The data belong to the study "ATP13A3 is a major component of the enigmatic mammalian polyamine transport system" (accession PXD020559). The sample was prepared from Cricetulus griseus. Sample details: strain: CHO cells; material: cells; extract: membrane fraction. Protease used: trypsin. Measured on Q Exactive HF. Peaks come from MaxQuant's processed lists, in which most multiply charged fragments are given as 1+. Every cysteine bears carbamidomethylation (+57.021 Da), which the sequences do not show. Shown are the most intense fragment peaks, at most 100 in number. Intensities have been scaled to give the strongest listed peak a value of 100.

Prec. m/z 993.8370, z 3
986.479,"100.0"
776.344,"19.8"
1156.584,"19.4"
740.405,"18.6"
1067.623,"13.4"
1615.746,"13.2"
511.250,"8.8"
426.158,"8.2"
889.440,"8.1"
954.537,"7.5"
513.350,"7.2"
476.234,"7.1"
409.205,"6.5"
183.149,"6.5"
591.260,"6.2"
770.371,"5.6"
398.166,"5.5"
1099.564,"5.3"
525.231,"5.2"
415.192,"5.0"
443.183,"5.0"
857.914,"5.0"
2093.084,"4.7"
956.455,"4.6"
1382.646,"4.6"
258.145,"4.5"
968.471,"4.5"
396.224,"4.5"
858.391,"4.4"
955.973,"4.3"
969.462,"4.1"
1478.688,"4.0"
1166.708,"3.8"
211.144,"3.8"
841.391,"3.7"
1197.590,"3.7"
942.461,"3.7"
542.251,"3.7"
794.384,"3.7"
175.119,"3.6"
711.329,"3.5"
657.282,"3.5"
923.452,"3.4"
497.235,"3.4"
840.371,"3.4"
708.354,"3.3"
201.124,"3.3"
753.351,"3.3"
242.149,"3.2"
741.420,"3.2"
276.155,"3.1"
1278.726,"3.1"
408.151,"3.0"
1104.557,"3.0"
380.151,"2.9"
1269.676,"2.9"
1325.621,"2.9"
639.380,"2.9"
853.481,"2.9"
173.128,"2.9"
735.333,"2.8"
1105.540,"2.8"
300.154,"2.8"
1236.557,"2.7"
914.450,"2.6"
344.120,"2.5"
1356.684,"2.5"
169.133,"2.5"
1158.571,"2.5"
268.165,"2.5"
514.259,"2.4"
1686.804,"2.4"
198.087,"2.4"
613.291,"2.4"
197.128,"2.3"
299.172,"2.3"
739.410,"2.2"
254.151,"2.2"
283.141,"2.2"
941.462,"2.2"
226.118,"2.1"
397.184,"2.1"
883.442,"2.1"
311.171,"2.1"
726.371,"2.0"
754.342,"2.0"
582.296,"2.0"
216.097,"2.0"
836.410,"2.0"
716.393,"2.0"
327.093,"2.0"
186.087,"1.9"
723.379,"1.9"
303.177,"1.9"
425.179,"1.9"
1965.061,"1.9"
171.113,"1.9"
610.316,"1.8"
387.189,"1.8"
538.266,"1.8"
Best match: NGDGVVDIGELQQGLQSLGIPLGQDAEEK
Confidence: confident
Alternatives: n/a
Formula: C126H207N35O48
Calculated monoisotopic mass: 2978.4833 Da
Intensity explained: 59%
Bonds covered: 18 of 28
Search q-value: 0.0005
Precursor neutral mass: 2978.489 Da
Peaks accounted for: {"276.155": "y2", "476.234": "y4", "591.260": "y5", "776.344": "y7", "889.440": "y8", "986.479": "y9", "1099.564": "y10", "1156.584": "y11", "1269.676": "y12", "1356.684": "y13", "344.120": "b4", "443.183": "b5", "542.251": "b6", "657.282": "b7", "770.371": "b8", "1197.590": "b12", "1325.621": "b13", "1382.646": "b14", "258.145": "y2-H2O", "387.189": "y3-H2O", "968.471": "y9-H2O", "969.462": "y9-NH3", "883.442": "y17-NH3^2", "327.093": "b4-NH3", "425.179": "b5-H2O", "426.158": "b5-NH3", "525.231": "b6-NH3", "753.351": "b8-NH3", "1478.688": "b15-NH3", "415.192": "a5", "514.259": "a6", "171.113": "internal IG", "173.128": "internal SL-CO", "183.149": "internal IP-CO", "186.087": "internal QG", "198.087": "internal QS-H2O", "201.124": "internal SL", "211.144": "internal IP", "216.097": "internal QS", "242.149": "internal LQ", "268.165": "internal GIP", "299.172": "internal QGL", "300.154": "internal IGE", "396.224": "internal PLGQ", "511.250": "internal PLGQD"}